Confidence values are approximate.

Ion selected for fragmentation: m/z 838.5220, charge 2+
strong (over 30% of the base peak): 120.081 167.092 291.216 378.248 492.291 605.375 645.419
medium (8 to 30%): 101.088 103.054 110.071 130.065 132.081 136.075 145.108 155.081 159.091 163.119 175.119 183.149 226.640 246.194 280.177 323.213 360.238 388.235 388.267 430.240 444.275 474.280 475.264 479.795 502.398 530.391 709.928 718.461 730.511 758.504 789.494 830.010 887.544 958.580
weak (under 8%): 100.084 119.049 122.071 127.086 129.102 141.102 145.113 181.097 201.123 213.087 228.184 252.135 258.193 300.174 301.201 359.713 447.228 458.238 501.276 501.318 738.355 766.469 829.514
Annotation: 145.108 is intact tag; 258.193 is b1; 291.216 is y1; 360.238 is y2-H2O; 378.248 is y2; 388.235 is internal K(itraq4)D; 444.275 is b5^2+; 474.280 is y3-H2O; 475.264 is y3-NH3; 479.795 is b6^2+; 492.291 is y3; 501.318 is internal K(itraq4)DL; 502.398 is a2; 530.391 is b2; 605.375 is y4; 645.419 is b3; 709.928 is y10^2+; 718.461 is y5; 730.511 is a4; 758.504 is b4; 789.494 is y6; 829.514 is precursor-H2O^2+; 830.010 is precursor-NH3^2+; 887.544 is b5; 958.580 is b6
Assignment: (itraq4)-LK(itraq4)DLEALLNSK(itraq4) (confidence 0.99)
Mods: an iTRAQ 4-plex tag on the N-terminus, an iTRAQ 4-plex tag on K2 and an iTRAQ 4-plex tag on K11
Calculated monoisotopic mass: 1675.0245 Da
Precursor mass error: +2.9 ppm
Explained intensity: 62%
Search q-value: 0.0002
Species: Homo sapiens

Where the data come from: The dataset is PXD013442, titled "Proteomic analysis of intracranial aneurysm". This sample is of Homo sapiens origin. Experimental condition: material: brain vessel tissue; groups in itraq mix: control and three intracranial aneurysm subgroups (pooled). Digestion protease: trypsin. Acquired on LTQ Orbitrap with HCD.